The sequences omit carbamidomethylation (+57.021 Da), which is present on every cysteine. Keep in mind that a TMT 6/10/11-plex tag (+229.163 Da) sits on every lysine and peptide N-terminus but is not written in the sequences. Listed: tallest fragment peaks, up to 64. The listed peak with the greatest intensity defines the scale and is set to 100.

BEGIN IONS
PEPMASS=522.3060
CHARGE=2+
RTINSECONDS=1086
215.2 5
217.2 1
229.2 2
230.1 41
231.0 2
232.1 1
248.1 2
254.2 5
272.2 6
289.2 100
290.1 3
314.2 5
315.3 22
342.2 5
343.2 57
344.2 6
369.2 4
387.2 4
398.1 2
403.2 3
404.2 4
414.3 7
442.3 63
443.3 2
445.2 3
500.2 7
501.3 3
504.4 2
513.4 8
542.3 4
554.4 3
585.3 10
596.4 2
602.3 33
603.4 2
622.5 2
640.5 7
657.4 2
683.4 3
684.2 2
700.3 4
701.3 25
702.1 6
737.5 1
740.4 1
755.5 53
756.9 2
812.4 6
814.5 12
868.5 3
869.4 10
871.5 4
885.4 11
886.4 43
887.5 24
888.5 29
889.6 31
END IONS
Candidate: IVPTDGGR
Estimated confidence: 0.99
Error: +0.0 ppm; Intensity explained: 61%; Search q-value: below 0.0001; Organism: Mus musculus; Observed mass: 1042.597 Da
What each peak is: 289.2: y3 | 442.3: b2 | 343.2: b1 | 755.5: b5 | 602.3: y6 | 701.3: y7 | 315.3: a1 | 869.4: b7 | 585.3: y6-NH3 | 513.4: parent-H2O²⁺ | 414.3: a2 | 640.5: b4 | 812.4: b6 | 272.2: y3-NH3 | 702.1: y7 M+1 | 215.2: y2-NH3 | 404.2: y4 | 387.2: y4-NH3 | 683.4: y7-H2O | 443.3: b2 M+1 | 603.4: y6 M+1 | 232.1: y2

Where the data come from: The specimen is from Mus musculus. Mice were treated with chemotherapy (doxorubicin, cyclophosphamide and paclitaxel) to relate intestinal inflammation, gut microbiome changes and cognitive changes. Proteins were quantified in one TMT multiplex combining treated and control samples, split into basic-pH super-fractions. Cleavage enzyme: trypsin. The experiment used Orbitrap Eclipse as its mass spectrometer. Fragment tolerance: 0.5 m/z.